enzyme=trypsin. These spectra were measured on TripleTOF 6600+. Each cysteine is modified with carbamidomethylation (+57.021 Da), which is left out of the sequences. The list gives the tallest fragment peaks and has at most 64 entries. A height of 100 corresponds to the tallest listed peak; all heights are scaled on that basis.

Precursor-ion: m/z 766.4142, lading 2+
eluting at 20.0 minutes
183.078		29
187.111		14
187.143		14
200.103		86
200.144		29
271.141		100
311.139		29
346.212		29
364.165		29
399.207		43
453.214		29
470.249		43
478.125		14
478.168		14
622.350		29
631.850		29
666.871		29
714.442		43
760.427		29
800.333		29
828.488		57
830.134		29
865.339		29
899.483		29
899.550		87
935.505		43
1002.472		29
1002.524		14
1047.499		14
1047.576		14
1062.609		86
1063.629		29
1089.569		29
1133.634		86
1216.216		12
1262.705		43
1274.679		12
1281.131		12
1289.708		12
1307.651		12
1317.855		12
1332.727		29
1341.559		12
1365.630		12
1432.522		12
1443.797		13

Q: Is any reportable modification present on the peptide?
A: Modifications to report: none.

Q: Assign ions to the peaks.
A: y(3) 346.212, y(7) 714.442, y(8) 828.488, y(10) 1062.609, y(11) 1133.634, y(13) 1332.727, y(13)++ 666.871, b(2) 200.103, b(3) 271.141, b(4) 399.207, b(2)-NH3 183.078, b(5)-NH3 453.214

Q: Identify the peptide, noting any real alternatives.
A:
#1 AQAQAYANALAIAQK (prob. 0.99)

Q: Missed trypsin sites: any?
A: Count: 0.